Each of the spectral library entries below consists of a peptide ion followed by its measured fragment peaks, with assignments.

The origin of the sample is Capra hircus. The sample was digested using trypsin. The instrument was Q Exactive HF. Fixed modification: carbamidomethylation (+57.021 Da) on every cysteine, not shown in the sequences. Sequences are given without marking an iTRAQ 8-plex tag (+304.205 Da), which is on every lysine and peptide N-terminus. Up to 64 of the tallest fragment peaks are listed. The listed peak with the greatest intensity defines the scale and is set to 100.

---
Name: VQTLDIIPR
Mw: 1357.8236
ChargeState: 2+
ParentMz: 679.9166
masses: [112.0874, 136.0767, 139.0868, 140.0819, 141.0920, 145.1007, 147.1097, 149.1172, 158.0918, 159.1040, 163.1115, 175.1193, 186.1048, 201.1831, 203.1844, 205.1909, 212.1405, 219.1939, 221.1948, 227.1763, 227.4108, 228.1351, 229.1210, 249.1352, 254.1634, 255.1457, 272.1719, 304.2237, 305.2094, 330.1659, 336.1694, 376.2834, 385.2571, 404.2774, 406.2548, 440.2142, 441.1991, 458.2256, 498.3408, 501.3281, 519.3322, 532.3327, 557.2931, 613.3658, 615.3675, 632.4210, 633.3857, 726.4547, 746.4667, 827.5024, 861.4970, 937.5468, 938.5277, 955.5534, 974.5689, 1054.6255, 1138.6279, 1140.6345, 1194.7046, 1198.7255, 1210.6927, 1212.7223, 1216.7330, 1218.7437]
heights: [10, 9, 8, 9, 16, 10, 21, 6, 5, 10, 8, 29, 7, 21, 25, 8, 5, 9, 7, 5, 5, 5, 6, 9, 5, 56, 51, 11, 16, 11, 5, 9, 13, 44, 8, 8, 8, 12, 100, 5, 7, 15, 7, 22, 6, 9, 5, 13, 5, 22, 47, 12, 13, 32, 9, 82, 6, 5, 7, 5, 6, 20, 15, 7]
assignment: ["imm R-NH3", null, null, null, null, null, null, null, "y1-NH3", null, null, "y1", null, null, null, null, null, null, null, "int II", null, null, null, null, null, "y2-NH3", "y2", null, "cleaved tag", "int TLD", null, "a1", "y3", "b1", null, null, null, "int QTLD", "y4", null, null, "b2", null, "y5", "b3-H2O", null, "b3", "y6", "b4", "y7", "b5", "y8-H2O", "y8-NH3", "y8", "b6", null, null, null, null, null, null, null, null, null]
Posterior probability: 99%

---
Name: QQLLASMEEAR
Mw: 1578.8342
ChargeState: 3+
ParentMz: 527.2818
masses: [101.0709, 102.0550, 104.0530, 110.0712, 112.0869, 129.0661, 136.0757, 139.0866, 141.0932, 143.0814, 143.1068, 145.1012, 147.1091, 149.1166, 153.1080, 158.0926, 159.1052, 163.1120, 175.1189, 191.0853, 197.1294, 199.1810, 201.1826, 203.1408, 203.1842, 205.1903, 217.1373, 219.1934, 221.1943, 223.2012, 225.6514, 227.4341, 229.1288, 246.1561, 259.0934, 261.0892, 281.1656, 305.2094, 322.2361, 337.7116, 375.1989, 390.2968, 405.2729, 418.2938, 433.2671, 434.2635, 450.2967, 451.3140, 504.2412, 522.3459, 531.3776, 533.3304, 549.2782, 561.3259, 564.3978, 635.2853, 644.4661, 646.4173, 674.4083, 696.3491, 722.3128, 775.3416, 793.3491, 906.4395]
heights: [58, 15, 14, 15, 5, 5, 11, 10, 13, 12, 6, 13, 16, 8, 54, 12, 6, 6, 32, 9, 6, 5, 23, 11, 15, 6, 20, 18, 15, 8, 13, 11, 7, 32, 5, 6, 13, 25, 11, 8, 9, 5, 8, 52, 83, 10, 12, 30, 13, 6, 36, 11, 12, 100, 10, 13, 10, 8, 31, 6, 31, 6, 50, 21]
assignment: ["imm Q", "imm E", "imm M", null, "imm R-NH3", null, null, null, null, null, null, null, null, null, null, "y1-NH3", null, null, "y1", null, null, null, null, null, null, null, null, null, null, null, null, null, "y2-NH3", "y2", "int EE", "int ME", null, null, null, null, "y3", null, "a1", null, "b1", null, null, null, "y4", null, null, "a2", null, "b2", null, "y5", null, "a3", "b3", null, "y6", "y7-H2O", "y7", "y8"]
Posterior probability: 99%

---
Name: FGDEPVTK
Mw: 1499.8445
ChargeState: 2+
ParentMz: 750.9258
masses: [110.0717, 112.0517, 129.1031, 141.0932, 145.1007, 147.1090, 149.1171, 151.1530, 157.0982, 163.1113, 171.3679, 171.4749, 175.1187, 201.1815, 203.1843, 205.1903, 219.1920, 221.1958, 223.2006, 304.2270, 305.2091, 317.1754, 395.7842, 424.2862, 440.5573, 451.3157, 452.2777, 490.3001, 509.2960, 552.3602, 589.3606, 624.3260, 725.3718, 748.4836, 753.3701, 780.4180, 850.4384, 921.4918, 949.9029, 1091.7299, 1196.6434]
heights: [25, 15, 13, 31, 37, 39, 23, 12, 16, 18, 21, 14, 20, 100, 62, 32, 46, 15, 22, 22, 39, 11, 11, 14, 11, 43, 54, 13, 17, 37, 27, 94, 24, 38, 65, 13, 15, 17, 12, 13, 55]
assignment: [null, null, null, null, null, null, null, null, null, null, null, null, null, null, null, null, null, null, null, null, "cleaved tag", null, null, "a1", null, "y1", "b1", null, "b2", "y2", null, "b3", "a4", "y4", "b4", null, null, null, null, null, null]
Posterior probability: 99%

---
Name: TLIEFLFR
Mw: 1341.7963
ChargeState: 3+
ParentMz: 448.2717
masses: [102.0551, 141.1032, 145.1008, 147.1094, 153.1087, 158.0927, 175.1189, 190.0985, 194.6261, 215.1399, 227.4298, 231.1125, 233.1653, 243.1345, 249.1237, 259.1065, 261.1606, 277.1178, 305.1605, 305.2005, 322.1866, 362.2270, 378.2624, 388.2459, 390.2072, 406.2557, 435.2708, 473.3380, 475.3148, 491.3463, 501.3320, 519.3387, 565.3075, 582.3387, 632.4219, 693.3715, 711.3841, 824.4775]
heights: [23, 7, 6, 6, 31, 13, 57, 10, 15, 5, 28, 12, 22, 12, 20, 6, 11, 25, 31, 6, 26, 24, 6, 100, 9, 56, 24, 9, 9, 14, 20, 53, 8, 44, 10, 11, 52, 10]
assignment: ["imm E", null, null, null, null, "y1-NH3", "y1", null, null, "int IE-CO", null, null, "int FL-CO", "int IE", "int EF-CO", "int EF-H2O", "int FL", "int EF", "y2-NH3", null, "y2", null, "a1", null, null, "b1", "y3", null, null, "a2", "b2-H2O", "b2", "y4-NH3", "y4", "b3", "y5-H2O", "y5", "y6"]
Posterior probability: 99%